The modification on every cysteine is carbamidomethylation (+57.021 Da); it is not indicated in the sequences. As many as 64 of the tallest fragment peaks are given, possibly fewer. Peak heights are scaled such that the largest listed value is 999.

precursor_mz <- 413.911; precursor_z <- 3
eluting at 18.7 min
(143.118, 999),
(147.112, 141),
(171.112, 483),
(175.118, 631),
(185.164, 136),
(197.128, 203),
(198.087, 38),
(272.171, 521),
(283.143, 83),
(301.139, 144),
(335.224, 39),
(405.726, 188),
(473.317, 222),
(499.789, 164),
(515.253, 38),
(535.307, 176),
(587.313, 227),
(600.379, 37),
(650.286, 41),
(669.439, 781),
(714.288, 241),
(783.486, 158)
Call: AVAAGSNPVGLKR (confidence 0.99)
Elemental formula: C53H94N18O16
Share of listed intensity explained: 68%
Bond coverage: 6 of 12
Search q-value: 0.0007
Neutral mass: 1238.711 Da
Residues whose order the peaks leave open: A1-V2, A4-S6, P8-V9, G10-K12
Labelled peaks:
(143.118, 999) (a2),
(147.112, 141) (unassigned),
(171.112, 483) (b2),
(175.118, 631) (y1),
(185.164, 136) (unassigned),
(197.128, 203) (int(PV)),
(198.087, 38) (unassigned),
(272.171, 521) (unassigned),
(283.143, 83) (unassigned),
(301.139, 144) (unassigned),
(335.224, 39) (y6 2+),
(405.726, 188) (unassigned),
(473.317, 222) (y4),
(499.789, 164) (y10 2+),
(515.253, 38) (unassigned),
(535.307, 176) (y11 2+),
(587.313, 227) (unassigned),
(600.379, 37) (unassigned),
(650.286, 41) (unassigned),
(669.439, 781) (y6),
(714.288, 241) (unassigned),
(783.486, 158) (y7)

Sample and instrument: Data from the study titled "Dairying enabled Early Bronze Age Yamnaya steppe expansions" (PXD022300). Sample details: organism: Homo sapiens; material: dental calculus (ancient). For digestion, trypsin was used. The instrument used was Q Exactive HF.